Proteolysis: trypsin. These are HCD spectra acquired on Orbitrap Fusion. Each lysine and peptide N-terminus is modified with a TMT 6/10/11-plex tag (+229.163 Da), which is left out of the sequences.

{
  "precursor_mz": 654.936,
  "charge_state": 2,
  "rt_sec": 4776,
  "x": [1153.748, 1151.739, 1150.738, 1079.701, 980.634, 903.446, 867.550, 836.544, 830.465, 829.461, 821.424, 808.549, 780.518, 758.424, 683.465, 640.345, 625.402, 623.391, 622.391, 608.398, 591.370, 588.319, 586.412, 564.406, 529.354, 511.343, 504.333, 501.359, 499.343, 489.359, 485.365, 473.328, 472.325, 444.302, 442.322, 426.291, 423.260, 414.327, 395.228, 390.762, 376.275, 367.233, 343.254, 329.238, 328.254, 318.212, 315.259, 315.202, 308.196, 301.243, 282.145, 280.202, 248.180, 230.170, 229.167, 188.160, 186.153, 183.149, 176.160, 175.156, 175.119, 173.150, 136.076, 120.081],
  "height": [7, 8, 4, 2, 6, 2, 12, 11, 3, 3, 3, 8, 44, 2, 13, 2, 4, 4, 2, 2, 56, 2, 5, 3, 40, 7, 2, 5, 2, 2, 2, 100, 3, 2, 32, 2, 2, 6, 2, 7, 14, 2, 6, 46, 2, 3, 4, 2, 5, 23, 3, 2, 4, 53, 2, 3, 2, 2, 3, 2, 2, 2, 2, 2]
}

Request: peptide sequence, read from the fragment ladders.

Since the precursor at m/z 654.936 has charge 2+, its neutral mass is 1307.857 Da.

y series | from C-terminus | start H2O + H+ (19.018):
y1 376.275: +357.257 = K(+229.16)
y2 473.328: +97.053 = P
y3 586.412: +113.084 = L/I
y4 683.465: +97.053 = P
y5 780.518: +97.053 = P
y7 980.634: +200.116 = a gap, perhaps L/I + S, or T + V
The whole peptide (MH+) lies 328.23 above the last y ion, matching V with the terminal +229.16

The b-ion series, read from the N-terminus, with a start of 1.007 (one proton):
b1 329.238: +328.231 = V with the terminal +229.16
b3 529.354: +200.116 = a gap, perhaps L/I + S, or T + V
b? 836.544: +307.190 = a gap (residues unknown)
The whole peptide (MH+ - H2O) lies 454.31 above the last b ion, matching a gap, perhaps K(+229.16) + P

Putting the steps together: V<200.116>PPLPK. This is not a full sequence. Mass does not tell L from I, so L stands for either.

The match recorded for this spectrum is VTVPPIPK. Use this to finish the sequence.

- TV: calculated 200.116, observed 200.116
Peptide mass: 1307.858 Da (calculated).

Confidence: 0.99
Interpreted peaks: 376.275 y1 +K | 473.328 y2 +P | 586.412 y3 +I | 683.465 y4 +P | 780.518 y5 +P | 390.762 y5^2 | 980.634 y7 +TV | 329.238 b1 +V | 529.354 b3 +TV | 836.544 b6 +PPI | 511.343 b3-18 | 608.398 b4-18 | 301.243 a1 | 501.359 a3 | 808.549 a6 | 308.196 int(PPI) | 395.228 int(TVPP) | 230.170 intact tag